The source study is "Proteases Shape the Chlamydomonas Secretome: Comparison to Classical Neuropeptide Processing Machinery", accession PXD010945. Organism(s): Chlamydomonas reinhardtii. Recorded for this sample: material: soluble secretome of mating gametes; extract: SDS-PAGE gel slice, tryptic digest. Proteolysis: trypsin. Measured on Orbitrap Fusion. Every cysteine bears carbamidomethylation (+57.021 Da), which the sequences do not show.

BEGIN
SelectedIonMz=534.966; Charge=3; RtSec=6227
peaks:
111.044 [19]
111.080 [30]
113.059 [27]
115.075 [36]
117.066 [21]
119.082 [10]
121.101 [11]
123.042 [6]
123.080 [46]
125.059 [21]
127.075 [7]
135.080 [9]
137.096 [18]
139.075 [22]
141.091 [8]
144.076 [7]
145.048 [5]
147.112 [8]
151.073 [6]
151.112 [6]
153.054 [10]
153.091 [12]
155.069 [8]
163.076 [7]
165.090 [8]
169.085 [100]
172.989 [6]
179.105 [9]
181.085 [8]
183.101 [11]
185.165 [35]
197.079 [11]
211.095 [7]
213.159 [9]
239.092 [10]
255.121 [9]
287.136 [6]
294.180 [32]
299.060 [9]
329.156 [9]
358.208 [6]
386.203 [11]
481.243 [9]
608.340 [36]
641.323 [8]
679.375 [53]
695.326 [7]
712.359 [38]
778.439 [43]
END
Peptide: VIDAGANALVAGSAVFK
Estimated probability: 0.99
PTMs: none
Chemical formula: C72H119N19O22
Monoisotopic mass: 1601.8777 Da
Bonds covered: 8 of 16
Protein: Ribulose-phosphate 3-epimerase (CHLRE_12g511900v5, A8IKW6)
Residues whose order the peaks leave open: V1-I2, D3-N7, G12-V15
Annotation:
m/z 147.112: y1
m/z 294.180: y2
m/z 608.340: y6
m/z 679.375: y7
m/z 778.439: y8
m/z 213.159: b2
m/z 641.323: b7
m/z 712.359: b8
m/z 185.165: a2
m/z 287.136: internal-AGSA